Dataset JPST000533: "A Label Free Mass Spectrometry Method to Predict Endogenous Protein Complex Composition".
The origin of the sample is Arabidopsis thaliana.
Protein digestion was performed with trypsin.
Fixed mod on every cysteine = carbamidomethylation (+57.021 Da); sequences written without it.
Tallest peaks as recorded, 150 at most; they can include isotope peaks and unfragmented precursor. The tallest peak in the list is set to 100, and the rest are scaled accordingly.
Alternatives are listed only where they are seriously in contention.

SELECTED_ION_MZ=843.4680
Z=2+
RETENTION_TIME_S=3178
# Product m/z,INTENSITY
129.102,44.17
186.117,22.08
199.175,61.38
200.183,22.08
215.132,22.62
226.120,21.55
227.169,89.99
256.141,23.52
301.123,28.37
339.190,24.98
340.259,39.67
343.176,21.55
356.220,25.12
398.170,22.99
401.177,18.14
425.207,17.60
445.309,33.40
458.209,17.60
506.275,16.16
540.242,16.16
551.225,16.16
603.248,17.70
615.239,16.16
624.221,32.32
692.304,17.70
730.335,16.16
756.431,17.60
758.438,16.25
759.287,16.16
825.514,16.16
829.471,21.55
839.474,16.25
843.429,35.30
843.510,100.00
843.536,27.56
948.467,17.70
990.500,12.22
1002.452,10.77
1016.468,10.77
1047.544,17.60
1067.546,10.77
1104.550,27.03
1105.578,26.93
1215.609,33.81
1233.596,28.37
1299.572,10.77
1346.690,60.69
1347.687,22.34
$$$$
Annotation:
mz,ion
1346.690,y13
129.102,y1-H2O
340.259,b3
1215.609,y12-H2O
445.309,y4
1233.596,y12
1104.550,y11
356.220,internal ILE
1347.687,y13 iso1
756.431,y7-H2O
1047.544,y10
990.500,y9
Assignment: LLILEGGSEEAEVAKK
Chance of being right: 90%
Next best: none found
Error: -1.9 ppm
Bond coverage: 6 of 15
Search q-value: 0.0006
Precursor neutral mass: 1684.921 Da